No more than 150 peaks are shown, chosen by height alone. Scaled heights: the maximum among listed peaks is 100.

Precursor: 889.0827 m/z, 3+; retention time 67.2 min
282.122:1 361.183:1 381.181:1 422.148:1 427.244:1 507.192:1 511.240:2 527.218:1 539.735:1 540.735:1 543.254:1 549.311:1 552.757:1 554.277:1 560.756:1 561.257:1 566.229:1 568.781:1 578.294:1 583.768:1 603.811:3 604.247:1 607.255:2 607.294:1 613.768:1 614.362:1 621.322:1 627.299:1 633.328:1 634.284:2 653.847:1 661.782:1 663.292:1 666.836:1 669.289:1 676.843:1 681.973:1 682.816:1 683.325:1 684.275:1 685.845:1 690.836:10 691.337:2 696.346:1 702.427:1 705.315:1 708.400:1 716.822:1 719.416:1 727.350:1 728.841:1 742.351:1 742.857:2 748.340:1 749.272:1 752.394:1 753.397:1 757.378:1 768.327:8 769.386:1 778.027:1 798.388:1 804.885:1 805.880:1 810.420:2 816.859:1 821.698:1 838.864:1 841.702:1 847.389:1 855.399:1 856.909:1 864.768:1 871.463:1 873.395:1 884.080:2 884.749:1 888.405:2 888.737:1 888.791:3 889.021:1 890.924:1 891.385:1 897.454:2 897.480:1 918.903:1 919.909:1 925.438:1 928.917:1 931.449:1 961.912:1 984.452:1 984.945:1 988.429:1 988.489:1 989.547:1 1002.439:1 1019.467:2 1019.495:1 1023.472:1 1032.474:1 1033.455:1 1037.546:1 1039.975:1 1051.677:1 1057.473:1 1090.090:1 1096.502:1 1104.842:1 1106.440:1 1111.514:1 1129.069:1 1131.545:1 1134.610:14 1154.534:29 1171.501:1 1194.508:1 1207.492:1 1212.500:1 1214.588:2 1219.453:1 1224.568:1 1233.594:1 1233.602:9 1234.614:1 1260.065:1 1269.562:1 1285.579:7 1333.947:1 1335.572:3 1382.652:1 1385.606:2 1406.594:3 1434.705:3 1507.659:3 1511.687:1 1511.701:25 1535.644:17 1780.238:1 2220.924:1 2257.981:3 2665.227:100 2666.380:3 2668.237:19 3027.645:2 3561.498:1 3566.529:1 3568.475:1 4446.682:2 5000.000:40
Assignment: KC[+57.0215]GFKPGEDTIFMPC[+57.0215]SGMSGAFLK
Posterior probability: 90%
Calculated monoisotopic mass: 2664.2209 Da
Mass error: +2.0 ppm
Explained intensity: 47%
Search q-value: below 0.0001
Observed mass: 2664.226 Da
Residues the ladder does not order: K1-K5, P6-D9, G17-L23
Peak identities: 2665.23: p, 1154.53: y(11), 1511.70: b(13), 690.84: b(12)++, 1233.60: b(11), 1285.58: y(12), 897.45: y(9), 1019.47: b(9), 634.28: y(12)-H2O++, 810.42: y(8), 691.34: b(12)++ 13C, 621.32: b(5), 716.82: y(13)++, 919.91: b(16)-NH3++, 804.89: b(14)++, 757.38: b(7)-H2O, 561.26: b(10)++ 13C, 1260.07: b(23)++, 560.76: b(10)++, 1057.47: y(10), 1234.61: b(11) 13C, 1194.51: b(22)-H2O++, 1002.44: b(9)-NH3

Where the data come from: Species of origin: Adineta vaga. The sample: material: whole animal soluble protein extract. Digested with trypsin. The mass spectrometer was timsTOF Pro.